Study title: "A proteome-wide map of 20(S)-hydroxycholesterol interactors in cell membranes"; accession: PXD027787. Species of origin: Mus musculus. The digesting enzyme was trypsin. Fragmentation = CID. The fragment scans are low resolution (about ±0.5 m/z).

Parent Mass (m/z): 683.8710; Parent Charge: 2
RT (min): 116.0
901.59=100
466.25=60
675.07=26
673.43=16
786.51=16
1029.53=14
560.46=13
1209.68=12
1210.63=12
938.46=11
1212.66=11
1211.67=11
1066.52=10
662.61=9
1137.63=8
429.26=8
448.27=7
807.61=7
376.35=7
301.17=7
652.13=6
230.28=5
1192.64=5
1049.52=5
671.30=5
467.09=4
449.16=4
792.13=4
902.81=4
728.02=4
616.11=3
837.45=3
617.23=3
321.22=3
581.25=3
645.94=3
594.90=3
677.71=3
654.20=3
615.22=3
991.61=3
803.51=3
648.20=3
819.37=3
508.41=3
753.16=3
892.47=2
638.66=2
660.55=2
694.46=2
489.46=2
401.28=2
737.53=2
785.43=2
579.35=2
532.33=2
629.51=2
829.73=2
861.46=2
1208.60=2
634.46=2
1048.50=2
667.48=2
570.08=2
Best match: [TMT6plex]-AQMLLDQYR, 0.99
Mods: a TMT 6/10/11-plex tag on the N-terminus
Monoisotopic mass: 1365.7278 Da
Precursor mass error: -0.2 ppm
Backbone bonds with an ion: 8 of 8
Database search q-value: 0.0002
Organism: Mus musculus
Precursor neutral mass: 1365.727 Da
Fragment matches: 301.17 b1, 321.22 y2-NH3, 401.28 a2, 429.26 b2, 448.27 y3-H2O, 466.25 y3, 467.09 y3+i, 532.33 a3, 560.46 b3, 581.25 y4, 673.43 b4, 675.07 prec-H2O²⁺, 694.46 y5, 786.51 b5, 901.59 b6, 938.46 y7, 1029.53 b7, 1048.50 y8-H2O, 1049.52 y8-NH3, 1066.52 y8, 1192.64 b8